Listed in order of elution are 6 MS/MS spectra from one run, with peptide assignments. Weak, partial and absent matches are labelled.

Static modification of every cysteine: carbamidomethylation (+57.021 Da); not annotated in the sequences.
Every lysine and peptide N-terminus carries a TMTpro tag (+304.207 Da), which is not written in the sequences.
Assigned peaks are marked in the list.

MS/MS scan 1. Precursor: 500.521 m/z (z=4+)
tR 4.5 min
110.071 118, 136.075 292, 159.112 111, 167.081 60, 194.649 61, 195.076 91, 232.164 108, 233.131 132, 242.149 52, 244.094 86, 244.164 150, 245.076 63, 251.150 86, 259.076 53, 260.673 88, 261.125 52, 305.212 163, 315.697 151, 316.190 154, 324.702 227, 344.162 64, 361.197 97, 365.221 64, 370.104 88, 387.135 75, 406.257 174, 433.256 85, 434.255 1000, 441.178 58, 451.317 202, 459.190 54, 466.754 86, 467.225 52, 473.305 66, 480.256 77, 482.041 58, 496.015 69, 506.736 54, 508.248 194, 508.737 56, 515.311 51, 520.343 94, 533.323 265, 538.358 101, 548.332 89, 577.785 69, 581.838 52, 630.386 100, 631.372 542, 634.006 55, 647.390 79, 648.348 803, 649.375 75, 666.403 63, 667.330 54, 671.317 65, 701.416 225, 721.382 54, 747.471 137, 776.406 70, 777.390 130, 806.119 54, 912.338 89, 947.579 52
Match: none found

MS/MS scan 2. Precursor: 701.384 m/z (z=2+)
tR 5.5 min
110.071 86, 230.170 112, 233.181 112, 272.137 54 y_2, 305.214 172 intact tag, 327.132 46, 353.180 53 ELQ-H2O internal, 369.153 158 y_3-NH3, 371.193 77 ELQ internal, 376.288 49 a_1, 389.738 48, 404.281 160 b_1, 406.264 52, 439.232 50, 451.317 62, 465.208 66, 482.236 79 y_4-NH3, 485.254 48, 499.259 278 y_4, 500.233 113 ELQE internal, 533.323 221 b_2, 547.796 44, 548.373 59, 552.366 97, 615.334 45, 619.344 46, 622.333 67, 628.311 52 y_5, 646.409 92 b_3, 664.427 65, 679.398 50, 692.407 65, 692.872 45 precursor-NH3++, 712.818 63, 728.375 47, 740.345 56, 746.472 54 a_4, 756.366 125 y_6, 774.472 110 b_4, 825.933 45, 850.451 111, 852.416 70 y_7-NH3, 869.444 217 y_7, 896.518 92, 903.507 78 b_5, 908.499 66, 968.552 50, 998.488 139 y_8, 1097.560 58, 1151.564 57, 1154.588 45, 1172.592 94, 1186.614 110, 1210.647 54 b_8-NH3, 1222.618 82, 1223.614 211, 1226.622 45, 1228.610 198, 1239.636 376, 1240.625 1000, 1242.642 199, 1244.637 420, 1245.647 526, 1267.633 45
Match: VELQELND[Dehydrated]R
Reliability: strong
Next best: nothing close
Share of listed intensity explained: 32% | Cleavages seen: 6 of 8

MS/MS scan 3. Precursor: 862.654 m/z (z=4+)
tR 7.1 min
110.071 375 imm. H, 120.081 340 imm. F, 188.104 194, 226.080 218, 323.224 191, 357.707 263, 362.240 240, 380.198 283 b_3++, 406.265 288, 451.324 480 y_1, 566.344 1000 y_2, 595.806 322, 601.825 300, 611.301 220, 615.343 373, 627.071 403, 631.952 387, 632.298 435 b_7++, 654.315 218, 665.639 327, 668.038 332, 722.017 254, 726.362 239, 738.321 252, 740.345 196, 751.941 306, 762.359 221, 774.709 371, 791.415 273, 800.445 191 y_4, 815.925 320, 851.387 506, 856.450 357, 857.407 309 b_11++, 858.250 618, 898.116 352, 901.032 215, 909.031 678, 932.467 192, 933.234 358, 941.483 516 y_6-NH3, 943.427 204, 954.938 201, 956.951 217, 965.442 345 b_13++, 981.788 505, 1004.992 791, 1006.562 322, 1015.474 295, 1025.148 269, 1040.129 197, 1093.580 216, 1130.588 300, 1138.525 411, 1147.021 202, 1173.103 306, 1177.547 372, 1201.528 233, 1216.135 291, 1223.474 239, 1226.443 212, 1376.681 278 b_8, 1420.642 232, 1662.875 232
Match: HMWFDNQIHEADTTEDQSGTSFDK
Reliability: strong
Next best: nothing close
Share of listed intensity explained: 22% | Cleavages seen: 8 of 23

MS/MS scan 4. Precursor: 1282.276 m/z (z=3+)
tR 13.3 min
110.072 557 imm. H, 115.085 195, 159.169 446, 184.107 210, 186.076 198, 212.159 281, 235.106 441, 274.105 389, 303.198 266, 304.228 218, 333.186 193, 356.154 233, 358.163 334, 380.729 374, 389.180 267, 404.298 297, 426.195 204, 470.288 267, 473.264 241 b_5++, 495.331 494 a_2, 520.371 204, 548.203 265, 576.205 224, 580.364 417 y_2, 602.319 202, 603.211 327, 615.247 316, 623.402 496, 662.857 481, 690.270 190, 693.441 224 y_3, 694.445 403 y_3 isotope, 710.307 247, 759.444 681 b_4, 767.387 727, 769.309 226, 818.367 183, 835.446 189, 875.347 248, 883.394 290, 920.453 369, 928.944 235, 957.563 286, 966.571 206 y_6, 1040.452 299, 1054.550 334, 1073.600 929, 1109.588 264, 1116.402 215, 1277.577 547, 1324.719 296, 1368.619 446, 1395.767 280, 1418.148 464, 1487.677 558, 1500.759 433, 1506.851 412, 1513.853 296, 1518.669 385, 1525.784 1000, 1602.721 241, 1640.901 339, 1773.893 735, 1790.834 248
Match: AFVHWYVGEGM[Oxidation]EEGEFSEAREDMAALEK with an M+3 precursor
Reliability: weak
Next best: AFVHWYVGEGMEEGEFSEAREDM[Oxidation]AALEK with an M+3 precursor - very weak
These differ only in where the modification sits.

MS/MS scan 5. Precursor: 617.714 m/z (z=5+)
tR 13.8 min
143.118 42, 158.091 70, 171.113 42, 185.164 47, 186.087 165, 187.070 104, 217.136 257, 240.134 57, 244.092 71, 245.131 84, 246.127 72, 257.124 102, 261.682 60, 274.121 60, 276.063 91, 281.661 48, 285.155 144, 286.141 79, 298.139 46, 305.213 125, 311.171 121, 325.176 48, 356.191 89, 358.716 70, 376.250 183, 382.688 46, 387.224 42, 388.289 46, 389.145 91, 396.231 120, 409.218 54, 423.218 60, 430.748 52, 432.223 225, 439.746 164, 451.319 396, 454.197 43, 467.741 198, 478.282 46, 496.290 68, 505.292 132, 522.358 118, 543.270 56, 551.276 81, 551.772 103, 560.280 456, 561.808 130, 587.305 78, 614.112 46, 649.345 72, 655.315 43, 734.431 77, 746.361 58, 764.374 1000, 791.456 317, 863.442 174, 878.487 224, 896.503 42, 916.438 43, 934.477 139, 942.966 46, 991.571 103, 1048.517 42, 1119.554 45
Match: no reliable match

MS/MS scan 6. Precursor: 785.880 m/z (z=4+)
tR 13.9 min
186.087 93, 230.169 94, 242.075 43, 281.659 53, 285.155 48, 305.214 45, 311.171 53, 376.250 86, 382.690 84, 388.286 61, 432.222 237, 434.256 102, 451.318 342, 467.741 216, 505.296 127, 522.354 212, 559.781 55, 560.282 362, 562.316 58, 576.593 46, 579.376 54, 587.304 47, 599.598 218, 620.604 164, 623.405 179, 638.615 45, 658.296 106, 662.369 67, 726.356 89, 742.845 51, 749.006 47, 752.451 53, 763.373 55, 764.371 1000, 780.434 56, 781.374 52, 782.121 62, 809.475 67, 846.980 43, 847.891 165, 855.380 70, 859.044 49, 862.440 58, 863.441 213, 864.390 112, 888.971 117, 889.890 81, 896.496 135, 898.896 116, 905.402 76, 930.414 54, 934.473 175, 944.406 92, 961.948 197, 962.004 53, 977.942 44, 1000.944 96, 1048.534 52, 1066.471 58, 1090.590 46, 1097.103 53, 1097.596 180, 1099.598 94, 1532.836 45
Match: unidentified

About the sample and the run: Derived from Homo sapiens. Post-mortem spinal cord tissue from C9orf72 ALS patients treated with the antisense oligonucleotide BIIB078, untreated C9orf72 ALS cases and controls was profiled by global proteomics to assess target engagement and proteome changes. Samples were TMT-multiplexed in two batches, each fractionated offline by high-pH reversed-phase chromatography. Recorded for this sample: run type: fraction series; material: spinal cord tissue; extract: high-pH reversed-phase peptide fraction; fraction: 62. The protease here was trypsin. How were the spectra acquired? On Orbitrap Astral, using HCD.